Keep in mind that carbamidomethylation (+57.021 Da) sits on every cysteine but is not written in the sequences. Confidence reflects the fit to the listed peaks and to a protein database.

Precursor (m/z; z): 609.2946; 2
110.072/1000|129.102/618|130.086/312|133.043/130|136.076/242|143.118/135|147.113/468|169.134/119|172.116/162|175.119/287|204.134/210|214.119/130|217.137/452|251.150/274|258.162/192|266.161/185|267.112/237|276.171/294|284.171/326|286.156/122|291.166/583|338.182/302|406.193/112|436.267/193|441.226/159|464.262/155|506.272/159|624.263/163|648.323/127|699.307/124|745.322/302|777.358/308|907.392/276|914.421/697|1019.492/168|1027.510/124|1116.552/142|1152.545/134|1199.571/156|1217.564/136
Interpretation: W(kyn)LHEEIDSGK
Assignment confidence: 90%
Elemental formula: C53H80N14O19
Theoretical neutral mass: 1216.5724 Da
Bond coverage: 9 of 9
Measured neutral mass: 1216.575 Da
Fragment assignments:
ion	m/z
imm. H	110.072
y1-H2O	129.102
y1-NH3	130.086
y1	147.113
y2	204.134
int(LH)	251.150
a2	276.171
b2-H2O	286.156
y3	291.166
y4	406.193
b3	441.226
y6	648.323
b5	699.307
y7	777.358
y8	914.421
y9	1027.510

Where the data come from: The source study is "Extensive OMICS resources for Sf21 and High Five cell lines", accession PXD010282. Species in the dataset: Spodoptera frugiperda and Trichoplusia ni. Sample details: strain: Sf21; material: cells; extract: tryptic peptides, high pH reversed-phase prefractionated; method: MaxQuant Andromeda peak list, HCD FTMS. enzyme=trypsin. The peak lists were processed by MaxQuant, which moves fragments of known charge to their 1+ m/z.